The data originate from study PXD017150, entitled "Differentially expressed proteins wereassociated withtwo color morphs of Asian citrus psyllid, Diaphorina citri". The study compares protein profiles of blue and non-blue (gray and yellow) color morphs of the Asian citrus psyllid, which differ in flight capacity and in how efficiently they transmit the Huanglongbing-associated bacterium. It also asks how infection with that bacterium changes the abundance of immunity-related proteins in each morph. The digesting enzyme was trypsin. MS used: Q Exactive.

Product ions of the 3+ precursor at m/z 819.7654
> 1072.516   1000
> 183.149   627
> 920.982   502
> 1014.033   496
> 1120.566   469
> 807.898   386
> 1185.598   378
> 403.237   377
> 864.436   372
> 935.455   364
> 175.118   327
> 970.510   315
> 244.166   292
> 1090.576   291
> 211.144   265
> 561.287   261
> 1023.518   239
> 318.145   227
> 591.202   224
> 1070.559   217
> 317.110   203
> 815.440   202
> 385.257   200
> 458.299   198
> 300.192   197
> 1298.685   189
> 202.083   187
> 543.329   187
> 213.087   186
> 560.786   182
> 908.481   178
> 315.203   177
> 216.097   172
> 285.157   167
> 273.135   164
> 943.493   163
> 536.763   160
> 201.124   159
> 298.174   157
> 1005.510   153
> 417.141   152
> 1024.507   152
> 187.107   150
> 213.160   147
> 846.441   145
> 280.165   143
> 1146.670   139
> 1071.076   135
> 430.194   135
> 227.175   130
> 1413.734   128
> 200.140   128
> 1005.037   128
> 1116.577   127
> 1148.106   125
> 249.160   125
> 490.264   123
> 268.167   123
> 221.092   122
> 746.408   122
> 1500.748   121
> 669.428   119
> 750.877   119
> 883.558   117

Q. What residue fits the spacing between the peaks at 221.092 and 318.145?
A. Gap: 97.053 | Match: proline (P) | Residue mass: 97.053

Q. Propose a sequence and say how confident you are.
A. YGPLSVLLNSDLIHDYNGTPIR
Match confidence: very high, 99%
Also possible: none

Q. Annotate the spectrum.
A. y9 = 1072.516 | PL-CO internal = 183.149 | y16^2 = 920.982 | y18^2 = 1014.033 | y14^2 = 807.898 | y10 = 1185.598 | y15^2 = 864.436 | y8 = 935.455 | y1 = 175.118 | y17^2 = 970.510 | PL internal = 211.144 | b3 = 318.145 | y19^2 = 1070.559 | NSD internal = 317.110 | y3 = 385.257 | LSV internal = 300.192 | y11 = 1298.685 | NS internal = 202.083 | y5 = 543.329 | y9^2 = 536.763 | LS internal = 201.124 | PLS internal = 298.174 | y18-NH3^2 = 1005.510 | SV internal = 187.107 | VL internal = 213.160 | PLS-H2O internal = 280.165 | LNSD internal = 430.194 | LL internal = 227.175 | y18-H2O^2 = 1005.037 | GPL internal = 268.167 | b2 = 221.092 | y20^3 = 746.408 | y13 = 1500.748 | y13^2 = 750.877